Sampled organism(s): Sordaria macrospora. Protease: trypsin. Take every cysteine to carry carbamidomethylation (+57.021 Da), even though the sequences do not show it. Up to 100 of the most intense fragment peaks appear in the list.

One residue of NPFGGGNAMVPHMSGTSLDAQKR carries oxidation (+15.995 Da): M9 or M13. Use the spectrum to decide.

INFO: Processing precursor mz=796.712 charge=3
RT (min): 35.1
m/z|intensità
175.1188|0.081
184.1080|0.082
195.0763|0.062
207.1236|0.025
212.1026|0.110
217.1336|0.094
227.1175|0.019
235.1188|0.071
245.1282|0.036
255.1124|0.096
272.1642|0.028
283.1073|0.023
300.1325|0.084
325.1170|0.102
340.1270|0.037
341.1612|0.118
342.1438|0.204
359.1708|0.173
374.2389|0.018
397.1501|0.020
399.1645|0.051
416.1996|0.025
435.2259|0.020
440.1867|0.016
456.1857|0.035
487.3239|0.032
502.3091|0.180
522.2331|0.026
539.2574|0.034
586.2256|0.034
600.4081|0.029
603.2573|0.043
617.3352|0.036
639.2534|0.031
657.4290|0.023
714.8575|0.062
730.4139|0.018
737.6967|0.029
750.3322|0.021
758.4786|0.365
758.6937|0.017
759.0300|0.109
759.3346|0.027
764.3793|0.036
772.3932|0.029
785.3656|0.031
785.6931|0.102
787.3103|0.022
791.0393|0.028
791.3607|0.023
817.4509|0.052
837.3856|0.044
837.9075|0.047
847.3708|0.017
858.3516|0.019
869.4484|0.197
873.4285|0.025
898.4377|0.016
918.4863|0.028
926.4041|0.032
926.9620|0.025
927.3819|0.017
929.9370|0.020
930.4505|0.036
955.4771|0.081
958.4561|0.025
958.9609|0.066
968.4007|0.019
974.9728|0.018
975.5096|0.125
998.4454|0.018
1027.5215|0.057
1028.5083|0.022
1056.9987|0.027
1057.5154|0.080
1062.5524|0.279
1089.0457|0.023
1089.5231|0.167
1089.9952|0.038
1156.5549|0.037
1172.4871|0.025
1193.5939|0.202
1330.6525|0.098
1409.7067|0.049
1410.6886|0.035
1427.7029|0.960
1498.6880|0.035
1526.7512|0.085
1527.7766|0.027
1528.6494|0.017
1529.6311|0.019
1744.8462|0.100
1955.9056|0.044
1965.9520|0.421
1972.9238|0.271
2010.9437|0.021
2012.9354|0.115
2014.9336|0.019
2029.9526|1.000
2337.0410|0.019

The ions y11 at 1193.5939, y12 at 1330.6525 and y13 at 1427.7029 fit M9 and not M13. The site is M9, and the peptide is written NPFGGGNAM(+15.99)VPHMSGTSLDAQKR.

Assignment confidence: 99%
Assignments:
175.1188 y1 +R
502.3091 y4 +AQK
617.3352 y5 +D
730.4139 y6 +L
817.4509 y7 +S
1062.5524 y10 +SGT
1193.5939 y11 +M
1330.6525 y12 +H
1427.7029 y13 +P
1744.8462 y16 +AM(+15.99)V
958.4561 y18++ +GN
1972.9238 y19 +G
2029.9526 y20 +G
758.6937 y22+++ +PF
212.1026 b2 +NP
359.1708 b3 +F
1410.6886 y13-NH3
1955.9056 y19-NH3
1965.9520 y20-CH4SO
2012.9354 y20-NH3
195.0763 b2-NH3
341.1612 b3-H2O
342.1438 b3-NH3
399.1645 b4-NH3
456.1857 b5-NH3
184.1080 a2
791.0393 parent-NH3+++
207.1236 internal PH-CO
217.1336 internal PF-CO
235.1188 internal PH
245.1282 internal PF